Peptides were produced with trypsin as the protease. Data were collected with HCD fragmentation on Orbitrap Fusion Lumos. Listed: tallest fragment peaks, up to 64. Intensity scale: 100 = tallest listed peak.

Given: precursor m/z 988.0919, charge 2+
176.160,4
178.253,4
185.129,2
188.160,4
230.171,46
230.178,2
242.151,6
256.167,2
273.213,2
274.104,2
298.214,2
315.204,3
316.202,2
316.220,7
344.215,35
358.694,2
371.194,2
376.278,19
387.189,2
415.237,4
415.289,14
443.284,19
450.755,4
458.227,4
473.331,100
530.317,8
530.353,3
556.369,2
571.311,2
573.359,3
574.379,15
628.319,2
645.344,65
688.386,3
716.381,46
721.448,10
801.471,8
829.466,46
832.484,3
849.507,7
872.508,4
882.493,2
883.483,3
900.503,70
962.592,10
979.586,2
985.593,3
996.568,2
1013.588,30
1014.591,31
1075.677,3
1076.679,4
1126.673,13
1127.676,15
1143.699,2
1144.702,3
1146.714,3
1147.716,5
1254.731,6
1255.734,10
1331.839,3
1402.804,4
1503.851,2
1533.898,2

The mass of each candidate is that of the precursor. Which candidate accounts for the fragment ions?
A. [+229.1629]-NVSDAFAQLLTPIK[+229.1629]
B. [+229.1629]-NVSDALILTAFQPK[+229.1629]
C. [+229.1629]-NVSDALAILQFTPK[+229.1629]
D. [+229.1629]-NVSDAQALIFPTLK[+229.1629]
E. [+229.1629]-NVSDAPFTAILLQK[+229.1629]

(C)

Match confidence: firm, 99%
Peak assignments:
  473.33 y2
  900.50 b7
  645.34 b4
  230.17 cleaved tag
  829.47 b6
  716.38 b5
  344.22 b1
  1014.59 b8 13C
  1013.59 b8
  376.28 y1
  443.28 b2
  574.38 y3
  1127.68 b9 13C
  415.29 a2
  1126.67 b9
  721.45 y4
  962.59 y6
  530.32 b3
  801.47 a6
  316.22 a1
  849.51 y5
  242.15 internal LQ
  1254.73 b10
  1076.68 y7 13C
  872.51 a7
  688.39 a5
  832.48 y5-NH3
  1075.68 y7
  985.59 a8
  1146.71 y8
  883.48 b7-NH3
  556.37 y3-H2O
  628.32 b4-NH3
  185.13 internal AL
  298.21 internal LAI
  882.49 b7-H2O
  979.59 precursor-NH3 2+
  387.19 internal SDAL
  256.17 internal ALA
  274.10 internal SDA
  996.57 b8-NH3
  371.19 internal DALA